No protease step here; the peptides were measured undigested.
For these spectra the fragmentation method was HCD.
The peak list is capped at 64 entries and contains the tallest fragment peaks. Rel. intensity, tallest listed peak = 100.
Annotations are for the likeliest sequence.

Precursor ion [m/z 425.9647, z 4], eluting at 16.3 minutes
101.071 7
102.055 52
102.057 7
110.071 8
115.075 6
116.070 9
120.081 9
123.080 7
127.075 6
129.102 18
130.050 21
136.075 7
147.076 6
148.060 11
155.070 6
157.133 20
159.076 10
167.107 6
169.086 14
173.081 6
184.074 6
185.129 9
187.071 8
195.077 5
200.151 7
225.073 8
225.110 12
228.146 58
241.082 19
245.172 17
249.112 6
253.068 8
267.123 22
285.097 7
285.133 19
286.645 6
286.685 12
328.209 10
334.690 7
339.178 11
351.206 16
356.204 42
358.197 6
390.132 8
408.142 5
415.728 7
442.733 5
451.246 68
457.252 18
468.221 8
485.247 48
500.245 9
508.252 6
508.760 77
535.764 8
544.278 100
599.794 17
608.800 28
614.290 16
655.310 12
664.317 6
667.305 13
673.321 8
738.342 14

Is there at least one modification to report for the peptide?
No, there is none to report.

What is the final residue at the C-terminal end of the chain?
That is glutamine (Q).

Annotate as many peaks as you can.
544.28 = y9(2+), 508.76 = y8(2+), 451.25 = y7(2+), 228.15 = b2, 102.06 = imm. E, 485.25 = b4, 356.20 = b3, 608.80 = y10(2+), 130.05 = y1-NH3, 457.25 = a4, 599.79 = y10-H2O(2+), 614.29 = b5, 351.21 = y5(2+), 286.69 = y4(2+), 339.18 = b3-NH3, 159.08 = int AD-CO, 328.21 = a3, 500.25 = y8-NH3(2+), 468.22 = b4-NH3, 673.32 = y11(2+), 187.07 = int AD, 535.76 = y9-NH3(2+), 415.73 = y6(2+), 101.07 = imm. Q, 200.15 = a2, 147.08 = y1, 664.32 = y11-H2O(2+), 442.73 = y7-NH3(2+)

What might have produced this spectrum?
RAQEEADAEERRLQ
Assignment confidence: secure, 99%

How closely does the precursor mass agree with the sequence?
The theoretical value, m/z 425.9632, yields a relative error of +3.5 ppm.